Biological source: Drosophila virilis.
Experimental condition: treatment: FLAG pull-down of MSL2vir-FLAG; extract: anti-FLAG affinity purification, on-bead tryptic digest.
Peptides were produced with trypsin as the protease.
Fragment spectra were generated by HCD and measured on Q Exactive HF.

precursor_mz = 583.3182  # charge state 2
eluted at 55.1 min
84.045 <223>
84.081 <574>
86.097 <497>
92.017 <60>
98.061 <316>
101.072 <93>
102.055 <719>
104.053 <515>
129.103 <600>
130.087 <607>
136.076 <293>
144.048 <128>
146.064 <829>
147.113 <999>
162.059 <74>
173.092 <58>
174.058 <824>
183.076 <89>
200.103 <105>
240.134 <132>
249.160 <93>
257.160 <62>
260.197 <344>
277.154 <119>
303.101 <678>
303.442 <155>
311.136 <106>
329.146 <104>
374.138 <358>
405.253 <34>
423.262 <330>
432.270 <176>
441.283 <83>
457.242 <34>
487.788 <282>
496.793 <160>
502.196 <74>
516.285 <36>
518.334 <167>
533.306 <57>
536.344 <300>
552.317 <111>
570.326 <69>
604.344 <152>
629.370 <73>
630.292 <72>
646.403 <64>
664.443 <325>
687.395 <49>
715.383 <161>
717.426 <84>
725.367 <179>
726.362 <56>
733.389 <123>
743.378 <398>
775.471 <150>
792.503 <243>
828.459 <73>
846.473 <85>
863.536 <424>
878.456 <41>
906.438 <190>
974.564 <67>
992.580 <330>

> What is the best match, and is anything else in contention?
(+42.01)-MEAQKLYIK - very strong

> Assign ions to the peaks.
y1 147.11; a1 146.06; b1 174.06; immonium E 102.06; b2 303.10; y1-NH3 130.09; y1-H2O 129.10; immonium K-NH3 84.08; immonium M 104.05; immonium L/I 86.10; y7 863.54; b6 743.38; b3 374.14; y2 260.20; y3 423.26; y8 992.58; y5 664.44; y4 536.34; immonium Y 136.08; y8-H2O^2+ 487.79; y6 792.50; immonium E-H2O 84.05; b7 906.44; b6-H2O 725.37; y7^2+ 432.27; y4-H2O 518.33; a6 715.38; y8^2+ 496.79; y6-NH3 775.47; internal-LY 277.15; internal-EAQ-H2O 311.14; internal-AQ 200.10; internal-EAQ 329.15; immonium Q 101.07; internal-LY-CO 249.16; internal-AQKL 441.28; b4 502.20; b5 630.29; y8-H2O 974.56; internal-QK 257.16; internal-QKLY 533.31; internal-EAQK 457.24

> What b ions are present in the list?
b1, b2, b3, b4, b5, b6 and b7.